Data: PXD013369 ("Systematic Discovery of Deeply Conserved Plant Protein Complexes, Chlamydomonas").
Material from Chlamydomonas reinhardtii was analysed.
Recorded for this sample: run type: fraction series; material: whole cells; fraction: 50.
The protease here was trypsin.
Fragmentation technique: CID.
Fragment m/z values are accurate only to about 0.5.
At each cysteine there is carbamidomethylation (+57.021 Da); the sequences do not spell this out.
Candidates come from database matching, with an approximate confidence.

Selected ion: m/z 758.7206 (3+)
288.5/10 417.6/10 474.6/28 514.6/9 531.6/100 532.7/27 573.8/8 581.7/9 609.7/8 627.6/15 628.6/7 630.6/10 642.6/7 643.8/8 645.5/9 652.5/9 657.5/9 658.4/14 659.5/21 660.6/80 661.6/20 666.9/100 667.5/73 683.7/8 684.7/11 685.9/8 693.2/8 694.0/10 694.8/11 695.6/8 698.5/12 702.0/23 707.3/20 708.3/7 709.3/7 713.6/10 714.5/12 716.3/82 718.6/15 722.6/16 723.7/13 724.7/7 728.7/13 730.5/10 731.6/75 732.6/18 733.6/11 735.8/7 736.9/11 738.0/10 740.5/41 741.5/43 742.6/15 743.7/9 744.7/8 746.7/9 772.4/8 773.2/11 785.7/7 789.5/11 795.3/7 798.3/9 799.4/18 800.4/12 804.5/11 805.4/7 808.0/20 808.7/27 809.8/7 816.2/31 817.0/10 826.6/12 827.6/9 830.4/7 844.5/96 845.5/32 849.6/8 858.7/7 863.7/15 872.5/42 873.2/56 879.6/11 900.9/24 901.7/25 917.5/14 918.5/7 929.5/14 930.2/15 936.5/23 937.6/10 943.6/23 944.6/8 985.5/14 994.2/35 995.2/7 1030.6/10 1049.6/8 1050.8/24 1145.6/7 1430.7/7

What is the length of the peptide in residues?
Residue count: 20.

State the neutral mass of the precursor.
2273.140 Da, calculated as (m/z − 1.00728) × 3.

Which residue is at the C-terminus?
Arginine, i.e. R.

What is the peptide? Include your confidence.
MTKDEQALLDWVIAEGGELR
Estimated confidence: very strong

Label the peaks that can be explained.
288.5 -> y2, 417.6 -> y3, 474.6 -> y4, 531.6 -> y5, 660.6 -> y6, 731.6 -> y7, 844.5 -> y8, 943.6 -> y9, 804.5 -> b7, 917.5 -> b8, 1030.6 -> b9, 1145.6 -> b10, 1430.7 -> b12, 716.3 -> b12^2+, 808.0 -> b14^2+, 872.5 -> b15^2+, 994.2 -> b18^2+, 1050.8 -> b19^2+, 642.6 -> y6-H2O, 713.6 -> y7-H2O, 714.5 -> y7-NH3, 707.3 -> b12-H2O^2+, 863.7 -> b15-H2O^2+, 826.6 -> y8-H2O or y15-H2O^2+, 532.7 -> y5 iso1, 661.6 -> y6 iso1, 732.6 -> y7 iso1, 805.4 -> b7 iso1, 845.5 -> y8 iso1, 918.5 -> b8 iso1, 944.6 -> y9 iso1

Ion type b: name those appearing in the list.
b7, b8, b9, b10, b12, b14, b15, b18 and b19.

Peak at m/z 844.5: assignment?
Ion: y8. m/z: 844.5. Corresponds to the last 8 residues (IAEGGELR), charge 1+.

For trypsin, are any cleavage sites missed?
1 (after K3).